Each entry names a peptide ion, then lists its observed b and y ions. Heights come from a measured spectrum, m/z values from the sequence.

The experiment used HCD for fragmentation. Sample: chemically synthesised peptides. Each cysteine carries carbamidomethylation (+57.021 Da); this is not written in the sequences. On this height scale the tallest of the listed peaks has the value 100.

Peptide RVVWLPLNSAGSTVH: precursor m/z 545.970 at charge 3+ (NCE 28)
156.077 19 y1
255.145 4 y2
256.177 1 b2
271.166 4 b4++
286.145 1 y6++
327.708 7 b5++
329.661 2 y7++
355.245 4 b3
356.193 2 y3
376.234 14 b6++
386.683 2 y8++
432.776 2 b7++
443.225 3 y4
489.798 1 b8++
491.751 23 y10++
500.246 27 y5
533.314 8 b9++
541.325 25 b4
548.293 1 y11++
571.283 16 y6
654.409 100 b5
658.315 17 y7
751.461 1 b6
772.358 25 y8
864.545 13 b7
885.442 4 y9
978.588 3 b8
982.495 6 y10
1065.620 1 b9

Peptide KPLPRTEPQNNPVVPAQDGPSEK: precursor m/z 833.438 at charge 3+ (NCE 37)
147.113 3 y1
226.155 6 b2
276.155 3 y2
339.239 6 b3
363.187 2 y3
411.745 2 b7++
460.240 14 y4
464.722 8 y9++
514.256 2 y10++
517.262 54 y5
524.301 7 b9++
581.322 16 b10++
612.317 2 y12++
632.289 15 y6
638.344 39 b11++
686.870 22 b12++
736.404 14 b13++
760.347 8 y7
785.939 4 b14++
822.483 13 b7
831.384 11 y8
928.437 100 y9
1027.505 27 y10
1047.595 7 b9
1080.538 2 y20++
1126.574 5 y11
1161.637 8 b10
1185.606 2 y22++
1223.627 18 y12
1275.680 16 b11
1570.870 2 b14

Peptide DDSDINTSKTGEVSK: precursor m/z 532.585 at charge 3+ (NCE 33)
147.113 38 y1
231.061 65 b2
234.145 47 y2
318.093 8 b3
333.213 16 y3
418.230 7 y8++
433.120 8 b4
468.753 15 y9++
519.277 20 y5
525.775 50 y10++
582.317 59 y11++
620.325 53 y6
639.830 45 y12++
683.346 100 y13++
740.860 13 y14++
748.420 18 y7
835.452 31 y8
936.500 29 y9
1050.543 24 y10

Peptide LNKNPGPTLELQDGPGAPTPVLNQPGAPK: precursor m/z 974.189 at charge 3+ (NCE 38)
147.113 7 y1
228.134 14 b2
244.166 62 y2
299.171 1 y6++
315.203 7 y3
356.193 6 y7++
372.224 6 y4
469.277 100 y5
470.272 49 b4
510.795 17 y10++
532.790 1 b10++
561.319 3 y11++
567.325 6 b5
597.336 7 y6
609.846 1 y12++
624.346 3 b6
653.362 2 b12++
711.378 15 y7
721.399 1 b7
722.401 2 y15++
739.386 1 b14++
808.426 2 y17++
822.447 3 b8
824.462 19 y8
923.531 5 y9
935.531 2 b9
1020.584 25 y10
1064.573 3 b10
1121.631 3 y11
1177.658 2 b11
1218.684 23 y12
1289.721 2 y13
1305.716 1 b12
1346.743 2 y14
1420.743 1 b13
1443.795 2 y15
1477.765 1 b14
1500.817 1 y16
1702.876 1 b17

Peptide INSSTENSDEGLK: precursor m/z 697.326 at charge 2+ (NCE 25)
147.113 12 y1
228.134 100 b2
260.197 2 y2
315.166 32 b3
317.218 12 y3
402.198 6 b4
446.261 14 y4
496.730 3 y9++
503.246 3 b5
540.246 2 y10++
561.288 7 y5
583.762 12 y11++
632.289 16 b6
640.784 30 y12++
648.320 17 y6
746.332 3 b7
762.363 31 y7
833.364 1 b8
891.405 31 y8
948.391 2 b9
992.453 41 y9
1077.433 1 b10
1079.485 35 y10
1134.455 1 b11
1166.517 98 y11
1247.539 2 b12
1280.560 16 y12

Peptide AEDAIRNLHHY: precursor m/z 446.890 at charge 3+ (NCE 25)
182.081 2 y1
201.087 16 b2
316.114 3 b3
319.140 15 y2
342.167 2 y5++
420.217 2 y6++
456.199 2 y3
476.759 4 y7++
510.765 1 b9++
512.278 14 y8++
569.791 100 y9++
579.294 1 b10++
634.313 41 y10++
683.326 2 y5
839.427 1 y6
1020.522 2 b9

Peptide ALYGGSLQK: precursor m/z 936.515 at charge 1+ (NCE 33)
147.113 12 y1
185.128 17 b2
275.171 54 y2
348.192 13 b3
388.255 55 y3
405.213 12 b4
462.235 14 b5
475.287 38 y4
532.309 43 y5
549.267 44 b6
589.330 100 y6
662.351 17 b7
752.394 92 y7
790.409 14 b8
865.478 11 y8

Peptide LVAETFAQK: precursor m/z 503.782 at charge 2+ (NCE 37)
147.113 100 y1
213.160 56 b2
247.142 16 y4++
275.171 23 y2
346.208 34 y3
493.277 18 y4
594.325 19 y5
723.367 11 y6
794.404 67 y7
893.473 12 y8

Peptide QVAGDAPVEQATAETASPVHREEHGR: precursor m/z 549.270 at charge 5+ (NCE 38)
175.119 16 y1
228.134 14 b2
232.140 6 y2
299.171 7 b3
356.193 2 b4
369.199 25 y3
372.860 8 y9+++
392.196 4 y6++
401.871 5 y10+++
460.726 20 y7++
471.220 13 b5
498.242 11 y4
502.247 3 y13+++
510.260 11 y8++
542.257 75 b6
558.786 72 y9++
602.302 58 y10++
627.284 7 y5
637.821 60 y11++
639.310 9 b7
688.345 100 y12++
738.378 10 b8
752.866 58 y13++
788.385 46 y14++
838.909 34 y15++
867.421 4 b9
874.427 20 y16++
938.456 2 y17++
1002.978 3 y18++

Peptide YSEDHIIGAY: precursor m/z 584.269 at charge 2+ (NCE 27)
182.081 100 y1
251.103 9 b2
253.118 17 y2
310.140 11 y3
316.619 1 b5++
373.161 2 b6++
423.224 3 y4
429.703 1 b7++
458.214 5 b8++
493.733 3 b9++
632.231 17 b5
673.367 2 y6
745.315 35 b6
788.394 3 y7
858.399 35 b7
915.421 30 b8
917.436 12 y8
986.458 57 b9
1004.468 19 y9